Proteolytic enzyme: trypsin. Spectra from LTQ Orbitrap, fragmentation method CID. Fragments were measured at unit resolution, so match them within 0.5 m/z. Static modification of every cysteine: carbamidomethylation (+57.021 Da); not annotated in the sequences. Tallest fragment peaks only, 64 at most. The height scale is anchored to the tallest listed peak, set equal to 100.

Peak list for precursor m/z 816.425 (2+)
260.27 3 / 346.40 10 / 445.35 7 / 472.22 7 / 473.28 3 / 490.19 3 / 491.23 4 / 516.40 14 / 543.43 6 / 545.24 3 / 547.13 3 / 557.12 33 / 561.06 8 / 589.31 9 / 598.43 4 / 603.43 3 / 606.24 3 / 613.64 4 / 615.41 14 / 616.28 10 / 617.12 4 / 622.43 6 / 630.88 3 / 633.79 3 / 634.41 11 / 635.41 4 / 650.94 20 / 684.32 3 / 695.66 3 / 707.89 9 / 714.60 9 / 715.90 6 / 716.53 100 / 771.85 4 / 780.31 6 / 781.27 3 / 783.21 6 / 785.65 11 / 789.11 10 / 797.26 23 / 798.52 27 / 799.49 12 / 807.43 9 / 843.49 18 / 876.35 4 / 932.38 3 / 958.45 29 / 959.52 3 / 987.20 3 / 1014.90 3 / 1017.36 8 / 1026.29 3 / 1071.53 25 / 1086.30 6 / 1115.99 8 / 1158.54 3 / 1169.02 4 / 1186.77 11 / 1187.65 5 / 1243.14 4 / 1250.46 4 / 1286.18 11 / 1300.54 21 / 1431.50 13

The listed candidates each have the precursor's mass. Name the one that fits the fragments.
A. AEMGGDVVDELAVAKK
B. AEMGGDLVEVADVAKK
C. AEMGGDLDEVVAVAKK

Which one? C, AEMGGDLDEVVAVAKK. The b and y ion matches total 14 for A, 15 for B and 19 for C.

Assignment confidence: almost certain, 99%
Peak assignments: y3 (346.40), y4 (445.35), y5 (516.40), b6 (561.06), y6-NH3 (598.43), y6 (615.41), y12²⁺ (622.43), y13²⁺ (650.94), y7 (714.60), y14²⁺ (716.53), b8 (789.11), parent-H2O²⁺ (807.43), y8 (843.49), y9 (958.45), y9 iso1 (959.52), b10 (1017.36), y10 (1071.53), y11 (1186.77), y13 (1300.54), y14 (1431.50)